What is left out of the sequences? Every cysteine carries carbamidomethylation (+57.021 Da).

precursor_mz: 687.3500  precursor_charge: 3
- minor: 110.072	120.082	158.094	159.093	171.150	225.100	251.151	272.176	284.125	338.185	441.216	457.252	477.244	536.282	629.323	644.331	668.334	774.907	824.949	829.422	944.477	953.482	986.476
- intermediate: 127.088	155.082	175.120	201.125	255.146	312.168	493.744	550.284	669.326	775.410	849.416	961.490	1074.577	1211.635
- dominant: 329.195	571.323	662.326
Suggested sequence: GPEEVSHLHLWIGQQSSR 99%
Molecular formula: C90H138N28O28
Error: +2.2 ppm
Protein match: Macrophage-capping protein (CAPG, P40121)
Residues: 54-71
Organism: Homo sapiens
Stretches of unproven order: G1-P2, E4-V5, S6-L8, G13-Q14, Q15-S17
Fragment assignments: y6 = 662.326, y7 = 775.410, y8 = 961.490, y9 = 1074.577, y10 = 1211.635, a2 = 127.088, b2 = 155.082, y1 = 175.120, b9^2 = 493.744, b10^2 = 550.284, b8 = 849.416, int HL = 251.151, b9 = 986.476, y13^2 = 774.907, b3 = 284.125, W immonium = 159.093, y4 = 477.244, H immonium = 110.072, y16^2 = 953.482, y1-17 = 158.094, int SHL = 338.185, int SH = 225.100

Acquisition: Material from Homo sapiens was analysed. Fragmentation = HCD.